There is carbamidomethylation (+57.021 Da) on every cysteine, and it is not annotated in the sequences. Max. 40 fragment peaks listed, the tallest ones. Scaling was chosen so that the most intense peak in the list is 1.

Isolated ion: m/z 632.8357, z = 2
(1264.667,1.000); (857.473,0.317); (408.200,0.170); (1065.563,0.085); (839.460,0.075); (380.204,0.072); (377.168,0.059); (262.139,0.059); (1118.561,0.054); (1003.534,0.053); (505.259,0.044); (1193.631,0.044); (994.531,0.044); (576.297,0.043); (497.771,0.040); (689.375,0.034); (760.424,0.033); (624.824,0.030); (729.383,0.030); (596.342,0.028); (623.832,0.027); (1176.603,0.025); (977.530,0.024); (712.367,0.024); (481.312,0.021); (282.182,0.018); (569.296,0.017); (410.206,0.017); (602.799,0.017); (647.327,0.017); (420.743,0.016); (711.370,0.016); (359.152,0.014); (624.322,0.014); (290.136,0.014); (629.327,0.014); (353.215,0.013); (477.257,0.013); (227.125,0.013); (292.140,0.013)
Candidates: {"AQAHPLAAKDDK": 0.99}
PTMs: none; Formula: C54H89N17O18; Calculated mass: 1263.6571 Da; Precursor mass error: -0.2 ppm; Protein match: Inosine-5'-monophosphate dehydrogenase (guaB, A0A0H3C768); Taxon: Caulobacter vibrioides; Order taken from the database: L6-A7, A8-K9
Peaks accounted for: {"262.139": "y2", "282.182": "internal PLA", "359.152": "y3-H2O", "377.168": "y3", "380.204": "a4", "408.200": "b4", "477.257": "a5", "481.312": "internal PLAAK", "497.771": "y9 2+", "505.259": "b5", "576.297": "y5", "596.342": "internal PLAAKD", "623.832": "parent-H2O 2+", "624.322": "parent-NH3 2+", "629.327": "y6-H2O", "689.375": "b7", "839.460": "y8-H2O", "857.473": "y8", "994.531": "y9", "1003.534": "b10", "1065.563": "y10", "1118.561": "b11", "1176.603": "y11-NH3", "1193.631": "y11", "1264.667": "parent"}

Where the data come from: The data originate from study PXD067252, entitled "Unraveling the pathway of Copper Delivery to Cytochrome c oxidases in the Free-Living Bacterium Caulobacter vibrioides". The sample analysed here came from Caulobacter vibrioides NA1000. Experimental condition: strain: NA1000; material: whole cells. The digestion used trypsin. The instrument was timsTOF Pro.